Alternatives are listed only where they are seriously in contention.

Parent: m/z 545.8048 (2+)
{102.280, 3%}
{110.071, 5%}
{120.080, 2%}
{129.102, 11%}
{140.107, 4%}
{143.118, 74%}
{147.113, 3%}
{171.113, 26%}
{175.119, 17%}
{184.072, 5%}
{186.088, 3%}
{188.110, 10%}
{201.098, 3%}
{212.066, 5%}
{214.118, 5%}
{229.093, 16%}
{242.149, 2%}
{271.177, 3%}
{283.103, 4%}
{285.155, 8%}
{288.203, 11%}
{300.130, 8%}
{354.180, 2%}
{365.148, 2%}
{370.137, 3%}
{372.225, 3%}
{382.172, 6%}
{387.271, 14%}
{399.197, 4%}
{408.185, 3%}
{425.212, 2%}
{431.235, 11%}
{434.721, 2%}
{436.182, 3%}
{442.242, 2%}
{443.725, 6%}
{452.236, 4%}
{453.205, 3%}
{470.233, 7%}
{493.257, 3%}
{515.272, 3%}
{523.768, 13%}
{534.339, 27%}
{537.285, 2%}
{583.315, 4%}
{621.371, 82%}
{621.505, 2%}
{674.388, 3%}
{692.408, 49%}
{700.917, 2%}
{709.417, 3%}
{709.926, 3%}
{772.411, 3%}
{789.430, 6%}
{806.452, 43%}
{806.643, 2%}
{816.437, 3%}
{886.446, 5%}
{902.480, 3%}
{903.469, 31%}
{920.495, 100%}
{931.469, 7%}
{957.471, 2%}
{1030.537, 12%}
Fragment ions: 175.119 y1 | 288.203 y2 | 387.271 y3 | 534.339 y4 | 621.371 y5 | 692.408 y6 | 806.452 y7 | 920.495 y8 | 171.113 b2 | 285.155 b3 | 399.197 b4 | 470.233 b5 | 271.177 y2-NH3 | 789.430 y7-NH3 | 902.480 y8-H2O | 903.469 y8-NH3 | 452.236 y8-NH3++ | 382.172 b4-NH3 | 453.205 b5-NH3 | 143.118 a2 | 442.242 a5 | 537.285 precursor-NH3++ | 186.088 internal-NA | 201.098 internal-NN-CO | 214.118 internal-VN | 229.093 internal-NN | 300.130 internal-NNA | 120.080 imm. F
First choice: AVNNASFVIR
Est. probability: 99%
Modifications: none; Formula: C48H79N15O14; Precursor mass error: +1.8 ppm; Intensity explained: 78%; Cleavages seen: 8 of 9; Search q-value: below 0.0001; Taxon: Akkermansia muciniphila

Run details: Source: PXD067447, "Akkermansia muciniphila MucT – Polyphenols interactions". The sample was sourced from Akkermansia muciniphila ATCC BAA-835. Sample details: strain: MucT (ATCC BAA-835); material: cells; medium: basal medium; treatment: vehicle control; time: 21 h. Peptides were produced with trypsin as the protease. The spectra come from Orbitrap Exploris 480, and fragmentation was by HCD.